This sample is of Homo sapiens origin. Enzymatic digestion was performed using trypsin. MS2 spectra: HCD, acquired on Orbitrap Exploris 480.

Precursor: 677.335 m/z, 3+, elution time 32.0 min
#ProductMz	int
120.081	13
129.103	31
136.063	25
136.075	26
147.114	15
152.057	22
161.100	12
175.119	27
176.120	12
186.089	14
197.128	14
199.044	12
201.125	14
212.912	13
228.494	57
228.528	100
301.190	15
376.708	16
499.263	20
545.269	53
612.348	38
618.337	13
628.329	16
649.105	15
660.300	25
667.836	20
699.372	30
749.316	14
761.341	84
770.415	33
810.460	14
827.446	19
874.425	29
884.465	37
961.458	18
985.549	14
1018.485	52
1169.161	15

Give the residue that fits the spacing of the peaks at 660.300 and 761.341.
Observed 101.041, residue mass 101.048, matched to threonine (T).

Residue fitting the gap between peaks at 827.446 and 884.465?
Peak-to-peak difference 57.019; matches glycine (G), residue mass 57.021.

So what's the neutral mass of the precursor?
2028.983 Da, which is the difference m/z − 1.00728 multiplied by 3.

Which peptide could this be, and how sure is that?
RVQDLSAGGQGSLTDSGPER
ID confidence: 0.99

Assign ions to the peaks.
ion	m/z
y1	175.119
internal GQ	186.089
internal LS	201.125
b7-H2O++	376.708
b4	499.263
y5	545.269
b5	612.348
y6	660.300
b6	699.372
y7	761.341
b7	770.415
b8	827.446
y8	874.425
b9	884.465
y9	961.458
y10	1018.485

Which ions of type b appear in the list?
b4, b5, b6, b7, b8 and b9.